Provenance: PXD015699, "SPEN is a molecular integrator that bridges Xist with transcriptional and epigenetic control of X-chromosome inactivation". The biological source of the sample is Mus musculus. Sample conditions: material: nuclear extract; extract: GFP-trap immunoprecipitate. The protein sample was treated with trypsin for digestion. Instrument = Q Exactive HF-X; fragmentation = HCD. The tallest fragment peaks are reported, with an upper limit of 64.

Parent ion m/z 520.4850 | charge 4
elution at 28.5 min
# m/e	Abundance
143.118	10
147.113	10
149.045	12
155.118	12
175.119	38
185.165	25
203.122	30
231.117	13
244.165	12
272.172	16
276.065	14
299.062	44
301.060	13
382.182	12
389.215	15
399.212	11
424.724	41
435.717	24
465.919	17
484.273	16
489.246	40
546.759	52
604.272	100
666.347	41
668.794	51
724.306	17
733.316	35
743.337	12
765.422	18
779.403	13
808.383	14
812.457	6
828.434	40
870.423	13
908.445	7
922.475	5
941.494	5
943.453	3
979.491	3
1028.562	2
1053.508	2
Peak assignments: 175.12 [y1] | 424.72 [y7(2+)] | 489.25 [y8(2+)] | 546.76 [y9(2+)] | 604.27 [y10(2+)] | 668.79 [y11(2+)] | 733.32 [y12(2+)] | 399.21 [b3] | 743.34 [b6] | 724.31 [y12-18(2+)] | 382.18 [b3-17]
Match: QRNTNEEDDEVREAMSR (high, 99%)
Mods: none; Elemental formula: C79H131N29O35S; Calculated monoisotopic mass: 2077.9083 Da; Matched intensity: 47%; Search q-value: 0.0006; Source protein: Double-strand break repair protein MRE11 (Mre11, Q61216); Position in protein: 510-526; Taxon: Mus musculus